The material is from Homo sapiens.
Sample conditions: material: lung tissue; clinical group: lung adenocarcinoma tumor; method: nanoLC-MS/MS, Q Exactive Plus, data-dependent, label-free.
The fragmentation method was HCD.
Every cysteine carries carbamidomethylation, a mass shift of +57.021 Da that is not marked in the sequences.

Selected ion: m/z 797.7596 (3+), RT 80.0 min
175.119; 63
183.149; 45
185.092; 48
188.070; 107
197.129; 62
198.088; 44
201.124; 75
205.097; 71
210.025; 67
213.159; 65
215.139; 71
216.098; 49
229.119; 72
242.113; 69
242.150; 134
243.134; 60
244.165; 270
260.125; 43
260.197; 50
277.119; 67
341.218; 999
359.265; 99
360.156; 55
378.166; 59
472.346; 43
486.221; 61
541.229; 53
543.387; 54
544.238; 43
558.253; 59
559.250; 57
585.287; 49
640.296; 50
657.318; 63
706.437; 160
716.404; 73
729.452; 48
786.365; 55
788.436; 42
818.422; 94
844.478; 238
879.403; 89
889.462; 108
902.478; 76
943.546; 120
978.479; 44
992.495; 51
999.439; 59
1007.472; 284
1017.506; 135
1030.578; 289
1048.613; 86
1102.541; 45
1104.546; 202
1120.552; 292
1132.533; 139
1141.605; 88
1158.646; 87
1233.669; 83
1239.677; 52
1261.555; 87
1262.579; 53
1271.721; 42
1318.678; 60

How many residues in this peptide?
The peptide has 22 residues.

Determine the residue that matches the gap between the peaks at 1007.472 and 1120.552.
The distance between the peaks is 113.080, which fits the residue mass of leucine or isoleucine (L/I), 113.084.

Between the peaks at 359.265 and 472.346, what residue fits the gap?
The difference is 113.081, which corresponds to leucine or isoleucine (L/I), residue mass 113.084.

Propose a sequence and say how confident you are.
AAVTEDKYEILQSVDDAAIVIK [99%]

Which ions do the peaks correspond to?
1120.552	b10
1030.578	y10
1007.472	b9
844.478	y8
242.150	b3
943.546	y9
359.265	y3
1141.605	y11-NH3
1158.646	y11
543.387	y5
260.197	y2
729.452	y7
1102.541	b10-H2O
472.346	y4
1271.721	y12

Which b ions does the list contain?
b3, b9 and b10.

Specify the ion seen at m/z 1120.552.
Peak at m/z 1120.552, assigned b10: the first 10 residues (AAVTEDKYEI), charge 1+.

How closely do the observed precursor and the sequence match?
Error -0.5 ppm vs. calculated m/z 797.7600.